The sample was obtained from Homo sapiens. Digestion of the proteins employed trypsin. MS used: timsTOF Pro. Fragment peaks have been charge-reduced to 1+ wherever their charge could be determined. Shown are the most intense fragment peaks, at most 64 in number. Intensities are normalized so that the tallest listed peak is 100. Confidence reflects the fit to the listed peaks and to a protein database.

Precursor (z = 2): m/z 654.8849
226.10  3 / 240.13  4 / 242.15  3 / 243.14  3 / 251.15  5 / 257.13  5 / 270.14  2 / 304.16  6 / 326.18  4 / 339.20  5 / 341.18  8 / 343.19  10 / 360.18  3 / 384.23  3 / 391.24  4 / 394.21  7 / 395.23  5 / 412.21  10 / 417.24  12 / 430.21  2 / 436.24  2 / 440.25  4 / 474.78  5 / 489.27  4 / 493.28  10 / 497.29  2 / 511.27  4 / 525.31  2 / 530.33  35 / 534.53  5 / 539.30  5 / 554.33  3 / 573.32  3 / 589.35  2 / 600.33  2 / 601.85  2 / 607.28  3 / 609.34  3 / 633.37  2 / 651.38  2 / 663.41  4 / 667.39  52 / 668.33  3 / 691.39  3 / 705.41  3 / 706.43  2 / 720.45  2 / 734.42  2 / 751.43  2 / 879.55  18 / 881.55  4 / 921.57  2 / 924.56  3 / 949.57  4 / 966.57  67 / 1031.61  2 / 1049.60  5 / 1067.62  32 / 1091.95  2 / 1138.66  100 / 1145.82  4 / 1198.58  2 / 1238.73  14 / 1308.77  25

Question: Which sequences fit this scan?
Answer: AVATSVLHLLER
Est. probability: 99%
Other contenders: none

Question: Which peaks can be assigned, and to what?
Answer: y2 304.16 | y3 417.24 | y4 530.33 | y5 667.39 | y7 879.55 | y8 966.57 | y9 1067.62 | y10 1138.66 | b3 242.15 | y8-H2O^2 474.78 | y9-H2O 1049.60 | y9-H2O^2 525.31 | prec 1308.77 | int. HLLE 493.28

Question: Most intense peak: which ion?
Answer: The ion at m/z 1138.66 is y10, corresponding to the last 10 residues (ATSVLHLLER), charge 1+.

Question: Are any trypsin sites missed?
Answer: None.

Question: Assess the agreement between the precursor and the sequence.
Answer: Theory gives m/z 654.8853; the error is then -0.7 ppm.

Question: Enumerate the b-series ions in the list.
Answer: b3.